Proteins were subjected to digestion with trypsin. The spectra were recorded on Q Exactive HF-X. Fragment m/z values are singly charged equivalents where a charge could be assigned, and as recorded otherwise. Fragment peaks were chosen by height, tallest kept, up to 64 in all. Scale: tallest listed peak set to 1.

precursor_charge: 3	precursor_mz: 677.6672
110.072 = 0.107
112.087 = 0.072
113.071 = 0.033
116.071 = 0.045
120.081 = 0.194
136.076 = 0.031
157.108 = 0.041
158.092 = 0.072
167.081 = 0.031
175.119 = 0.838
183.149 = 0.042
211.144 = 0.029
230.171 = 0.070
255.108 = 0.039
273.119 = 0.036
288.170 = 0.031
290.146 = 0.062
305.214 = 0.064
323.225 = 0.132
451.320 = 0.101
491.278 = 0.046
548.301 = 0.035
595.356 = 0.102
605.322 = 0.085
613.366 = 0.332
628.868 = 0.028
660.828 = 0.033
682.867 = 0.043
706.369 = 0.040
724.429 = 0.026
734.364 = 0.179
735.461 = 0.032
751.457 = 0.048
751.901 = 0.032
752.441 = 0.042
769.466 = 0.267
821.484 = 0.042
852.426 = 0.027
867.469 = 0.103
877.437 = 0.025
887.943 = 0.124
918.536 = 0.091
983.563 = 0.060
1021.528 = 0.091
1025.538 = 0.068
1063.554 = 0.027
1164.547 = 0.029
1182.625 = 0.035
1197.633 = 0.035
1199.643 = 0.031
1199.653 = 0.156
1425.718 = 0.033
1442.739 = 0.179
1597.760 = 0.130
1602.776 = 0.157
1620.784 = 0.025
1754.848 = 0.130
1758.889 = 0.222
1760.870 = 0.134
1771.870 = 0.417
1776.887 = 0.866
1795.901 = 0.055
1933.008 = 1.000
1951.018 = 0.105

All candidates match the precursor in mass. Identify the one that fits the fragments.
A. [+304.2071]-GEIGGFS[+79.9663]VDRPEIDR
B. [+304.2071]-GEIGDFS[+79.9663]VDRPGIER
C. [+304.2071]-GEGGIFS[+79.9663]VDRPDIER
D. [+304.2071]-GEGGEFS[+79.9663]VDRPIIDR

D. The b and y ion matches total 3 for A, 2 for B, 4 for C and 9 for D.

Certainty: high
Interpreted peaks: {"imm. R-NH3": 112.087, "imm. F": 120.081, "y1-H2O": 157.108, "y1-NH3": 158.092, "y1": 175.119, "y2-NH3": 273.119, "y2": 290.146, "cleaved tag": 305.214, "b2": 491.278, "b3": 548.301, "y5-H2O": 595.356, "b4": 605.322, "y5": 613.366, "b10-H3PO4²⁺": 660.828, "a5": 706.369, "b5": 734.364, "y6-H2O": 751.457, "y6-NH3": 752.441, "y6": 769.466, "y7-NH3": 867.469, "y8": 983.563, "b9-H3PO4": 1164.547, "y10-H3PO4": 1199.653, "y13-H3PO4": 1442.739, "b14-H3PO4": 1758.889}